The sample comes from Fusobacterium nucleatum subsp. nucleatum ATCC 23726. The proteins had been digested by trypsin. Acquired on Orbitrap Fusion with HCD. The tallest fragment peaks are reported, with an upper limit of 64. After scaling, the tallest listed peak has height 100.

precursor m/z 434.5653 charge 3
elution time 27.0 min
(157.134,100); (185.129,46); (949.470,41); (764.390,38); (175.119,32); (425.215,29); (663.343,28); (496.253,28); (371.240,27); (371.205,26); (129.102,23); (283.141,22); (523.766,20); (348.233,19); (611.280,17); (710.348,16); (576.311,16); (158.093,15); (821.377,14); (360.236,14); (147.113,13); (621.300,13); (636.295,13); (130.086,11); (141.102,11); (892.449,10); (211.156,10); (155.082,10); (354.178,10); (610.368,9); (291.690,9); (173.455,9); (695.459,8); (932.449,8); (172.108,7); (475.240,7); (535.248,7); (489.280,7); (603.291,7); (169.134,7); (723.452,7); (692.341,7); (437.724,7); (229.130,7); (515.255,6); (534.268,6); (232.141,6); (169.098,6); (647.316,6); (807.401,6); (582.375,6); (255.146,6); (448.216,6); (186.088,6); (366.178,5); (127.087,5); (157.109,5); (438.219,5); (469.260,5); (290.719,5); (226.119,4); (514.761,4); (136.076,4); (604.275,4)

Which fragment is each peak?
147.11 = y1 +K | 360.24 = y3 +GR | 489.28 = y4 +E | 576.31 = y5 +S | 663.34 = y6 +S | 764.39 = y7 +T | 892.45 = y8 +Q | 949.47 = y9 +G | 475.24 = y9(2+) | 523.77 = y10(2+) +P | 185.13 = b2 +AI | 129.10 = y1-H2O | 130.09 = y1-NH3 | 172.11 = y3-NH3(2+) | 437.72 = y8-H2O(2+) | 438.22 = y8-NH3(2+) | 932.45 = y9-NH3 | 514.76 = y10-H2O(2+) | 515.26 = y10-NH3(2+) | 157.13 = a2 | 127.09 = PG-CO internal | 141.10 = AP-CO internal | 155.08 = PG internal | 158.09 = GQ-CO internal | 169.10 = AP internal | 186.09 = GQ internal | 226.12 = APG internal | 283.14 = PGQ internal | 354.18 = APGQ internal

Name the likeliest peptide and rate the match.
AIAPGQTSSEGRK (almost certain)
Likely co-fragmented peptide: RVDYSAR [z=2] - 175.12 = y1 | 371.21 = b3 | 496.25 = y4 | 534.27 = b4 | 611.28 = y5 | 621.30 = b5 | 692.34 = b6 | 710.35 = y6